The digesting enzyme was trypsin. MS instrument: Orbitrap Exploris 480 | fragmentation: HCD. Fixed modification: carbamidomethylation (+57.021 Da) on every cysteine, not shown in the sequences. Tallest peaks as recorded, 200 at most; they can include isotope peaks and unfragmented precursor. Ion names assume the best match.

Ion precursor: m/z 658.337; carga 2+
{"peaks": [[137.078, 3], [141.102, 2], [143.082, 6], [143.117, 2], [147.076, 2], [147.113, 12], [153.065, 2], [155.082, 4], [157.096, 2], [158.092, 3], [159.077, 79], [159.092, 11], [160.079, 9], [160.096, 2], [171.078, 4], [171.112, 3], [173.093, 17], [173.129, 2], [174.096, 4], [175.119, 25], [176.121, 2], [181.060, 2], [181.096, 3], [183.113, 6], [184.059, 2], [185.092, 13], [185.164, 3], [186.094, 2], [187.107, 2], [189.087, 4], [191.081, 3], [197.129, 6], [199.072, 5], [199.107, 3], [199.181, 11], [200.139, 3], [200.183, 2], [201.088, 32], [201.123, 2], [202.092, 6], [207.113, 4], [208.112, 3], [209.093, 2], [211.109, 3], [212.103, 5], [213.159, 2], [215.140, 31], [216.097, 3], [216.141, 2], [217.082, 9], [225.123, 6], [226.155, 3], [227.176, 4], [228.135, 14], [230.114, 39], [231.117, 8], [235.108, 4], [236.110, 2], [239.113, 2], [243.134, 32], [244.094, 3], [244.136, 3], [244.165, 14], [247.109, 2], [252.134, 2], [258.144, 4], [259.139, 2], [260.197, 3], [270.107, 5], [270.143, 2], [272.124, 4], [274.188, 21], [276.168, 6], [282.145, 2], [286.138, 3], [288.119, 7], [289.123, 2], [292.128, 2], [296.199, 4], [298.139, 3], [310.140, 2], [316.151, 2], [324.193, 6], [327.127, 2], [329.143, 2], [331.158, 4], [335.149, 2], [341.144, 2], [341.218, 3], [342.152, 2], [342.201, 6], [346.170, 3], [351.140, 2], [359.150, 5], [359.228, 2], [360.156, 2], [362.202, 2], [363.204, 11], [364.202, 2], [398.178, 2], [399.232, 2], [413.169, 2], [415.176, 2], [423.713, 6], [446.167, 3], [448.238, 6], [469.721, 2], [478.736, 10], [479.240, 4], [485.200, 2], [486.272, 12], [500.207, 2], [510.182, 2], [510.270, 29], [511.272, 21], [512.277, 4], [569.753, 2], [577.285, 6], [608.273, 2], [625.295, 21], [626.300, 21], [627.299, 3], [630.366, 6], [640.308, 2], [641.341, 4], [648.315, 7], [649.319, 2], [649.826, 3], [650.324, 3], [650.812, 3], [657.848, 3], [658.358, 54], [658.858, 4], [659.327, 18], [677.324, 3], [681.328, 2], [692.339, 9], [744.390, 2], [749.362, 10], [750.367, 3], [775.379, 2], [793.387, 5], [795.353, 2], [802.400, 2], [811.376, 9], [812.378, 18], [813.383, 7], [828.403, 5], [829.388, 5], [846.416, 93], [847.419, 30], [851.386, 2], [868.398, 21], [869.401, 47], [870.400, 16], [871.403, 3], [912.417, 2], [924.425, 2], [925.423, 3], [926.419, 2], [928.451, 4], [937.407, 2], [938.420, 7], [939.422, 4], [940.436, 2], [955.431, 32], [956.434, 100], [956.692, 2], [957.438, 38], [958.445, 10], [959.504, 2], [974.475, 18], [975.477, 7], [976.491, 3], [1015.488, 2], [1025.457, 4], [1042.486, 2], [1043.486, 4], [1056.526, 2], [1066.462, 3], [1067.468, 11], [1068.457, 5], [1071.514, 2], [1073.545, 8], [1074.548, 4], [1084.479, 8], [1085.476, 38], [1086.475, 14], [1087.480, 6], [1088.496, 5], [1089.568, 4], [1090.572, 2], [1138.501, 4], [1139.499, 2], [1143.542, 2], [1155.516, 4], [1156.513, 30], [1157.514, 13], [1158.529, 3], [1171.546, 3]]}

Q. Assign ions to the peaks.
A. [(175.119, "y1"), (335.149, "y2"), (448.238, "y3"), (577.285, "y4"), (648.315, "y5"), (749.362, "y6"), (846.416, "y7"), (423.713, "y7++"), (974.475, "y8"), (1073.545, "y9"), (243.134, "b2"), (342.201, "b3"), (158.092, "y1-NH3"), (316.151, "y5-NH3++"), (828.403, "y7-H2O"), (829.388, "y7-NH3"), (478.736, "y8-H2O++"), (1056.526, "y9-NH3"), (225.123, "b2-H2O"), (324.193, "b3-H2O"), (215.140, "a2"), (649.826, "parent-NH3++"), (252.134, "internal PTA-H2O"), (270.143, "internal PTA"), (341.218, "internal LVQ"), (512.277, "internal PTAEL"), (176.121, "y1 isotope"), (216.141, "a2 isotope"), (244.136, "b2 isotope"), (479.240, "y8-H2O++ isotope"), (649.319, "y5 isotope"), (650.324, "parent-NH3++ isotope"), (750.367, "y6 isotope"), (847.419, "y7 isotope"), (975.477, "y8 isotope"), (1074.548, "y9 isotope")]

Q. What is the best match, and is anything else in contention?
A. ELVQPTAELCR [secure, 99%]
Another precursor seems to contribute: SAAESGWDFSTR, charge 2, m/z 657.29; its peaks: b2 159.077, b3 230.114, y2 276.168, y4 510.270, y5 625.295, y6 811.376, y7 868.398, y8 955.431, y9 1084.479, y10 1155.516